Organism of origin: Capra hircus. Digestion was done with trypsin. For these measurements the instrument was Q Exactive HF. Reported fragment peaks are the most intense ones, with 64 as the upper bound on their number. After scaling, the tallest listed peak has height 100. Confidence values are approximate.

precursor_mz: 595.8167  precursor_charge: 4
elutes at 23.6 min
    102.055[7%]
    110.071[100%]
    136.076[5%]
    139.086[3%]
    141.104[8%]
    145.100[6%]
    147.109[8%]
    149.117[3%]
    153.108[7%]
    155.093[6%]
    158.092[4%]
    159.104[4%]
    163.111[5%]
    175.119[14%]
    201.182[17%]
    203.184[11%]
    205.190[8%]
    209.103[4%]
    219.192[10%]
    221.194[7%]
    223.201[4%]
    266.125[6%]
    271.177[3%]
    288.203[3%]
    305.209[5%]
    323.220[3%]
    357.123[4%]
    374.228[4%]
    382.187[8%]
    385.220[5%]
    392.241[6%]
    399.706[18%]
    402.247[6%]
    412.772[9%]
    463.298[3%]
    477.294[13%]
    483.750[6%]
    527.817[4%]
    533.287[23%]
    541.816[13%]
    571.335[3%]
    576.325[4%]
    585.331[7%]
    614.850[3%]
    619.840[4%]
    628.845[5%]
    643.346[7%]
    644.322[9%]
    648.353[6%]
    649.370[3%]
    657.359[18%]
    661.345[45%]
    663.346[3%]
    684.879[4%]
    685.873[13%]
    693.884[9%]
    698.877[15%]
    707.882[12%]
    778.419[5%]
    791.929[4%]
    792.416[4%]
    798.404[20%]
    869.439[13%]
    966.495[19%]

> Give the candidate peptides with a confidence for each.
[iTRAQ8plex]-SK[iTRAQ8plex]EESSGTPAHQMNLR
Confidence: 99%

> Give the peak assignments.
175.119: y1
288.203: y2
402.247: y3
533.287: y4
661.345: y5
798.404: y6
399.706: y6 2+
869.439: y7
966.495: y8
483.750: y8 2+
392.241: b1
412.772: b2 2+
477.294: b3 2+
541.816: b4 2+
585.331: b5 2+
628.845: b6 2+
657.359: b7 2+
707.882: b8 2+
791.929: b10 2+
158.092: y1-NH3
271.177: y2-NH3
385.220: y3-NH3
644.322: y5-NH3
576.325: b5-H2O 2+
619.840: b6-H2O 2+
648.353: b7-H2O 2+
698.877: b8-H2O 2+
209.103: internal AH
266.125: internal HQ
778.419: internal K[iTRAQ8plex]EES
102.055: immonium E
110.071: immonium H
305.209: intact tag

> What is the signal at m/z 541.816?
m/z 541.816 is b4 2+: the first 4 residues (SKEE), charge 2+.

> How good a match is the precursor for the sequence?
Expected m/z 595.8179; deviation -2.1 ppm.